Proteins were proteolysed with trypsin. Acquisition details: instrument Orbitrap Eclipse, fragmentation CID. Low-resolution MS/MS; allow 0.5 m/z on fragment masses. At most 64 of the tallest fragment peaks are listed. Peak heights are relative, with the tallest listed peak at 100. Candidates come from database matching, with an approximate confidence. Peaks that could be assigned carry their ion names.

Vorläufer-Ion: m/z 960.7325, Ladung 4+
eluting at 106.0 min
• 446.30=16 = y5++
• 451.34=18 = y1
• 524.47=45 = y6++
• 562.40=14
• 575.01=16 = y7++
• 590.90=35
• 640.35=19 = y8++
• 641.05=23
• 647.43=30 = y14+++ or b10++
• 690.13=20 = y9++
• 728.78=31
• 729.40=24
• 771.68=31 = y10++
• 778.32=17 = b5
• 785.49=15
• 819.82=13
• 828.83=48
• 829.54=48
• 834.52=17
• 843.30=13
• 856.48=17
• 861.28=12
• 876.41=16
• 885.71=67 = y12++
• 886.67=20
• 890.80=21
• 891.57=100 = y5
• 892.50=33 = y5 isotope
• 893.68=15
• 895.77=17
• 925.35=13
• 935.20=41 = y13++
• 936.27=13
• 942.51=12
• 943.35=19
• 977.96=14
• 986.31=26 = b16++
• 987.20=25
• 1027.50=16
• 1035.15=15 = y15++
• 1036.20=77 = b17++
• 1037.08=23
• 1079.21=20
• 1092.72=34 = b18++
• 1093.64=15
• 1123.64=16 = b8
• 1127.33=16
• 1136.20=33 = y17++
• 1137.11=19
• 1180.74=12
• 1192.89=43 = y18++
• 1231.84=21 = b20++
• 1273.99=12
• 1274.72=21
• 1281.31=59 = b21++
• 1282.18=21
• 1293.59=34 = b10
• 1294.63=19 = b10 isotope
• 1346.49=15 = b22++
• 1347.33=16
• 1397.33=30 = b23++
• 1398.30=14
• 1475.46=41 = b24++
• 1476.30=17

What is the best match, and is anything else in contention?
(tmtpro)-SEGEASEEGLYLDSEAVLDYVMTRPDLDK(tmtpro) (confidence 99%)

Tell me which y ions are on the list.
y1, y5, y6, y7, y8, y9, y10, y12, y13, y15, y17 and y18.

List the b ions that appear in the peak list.
b5, b8, b10, b16, b17, b18, b20, b21, b22, b23 and b24.

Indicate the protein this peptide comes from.
Protein ABHD13 (ABHD13, Q7L211), residues 156 to 184.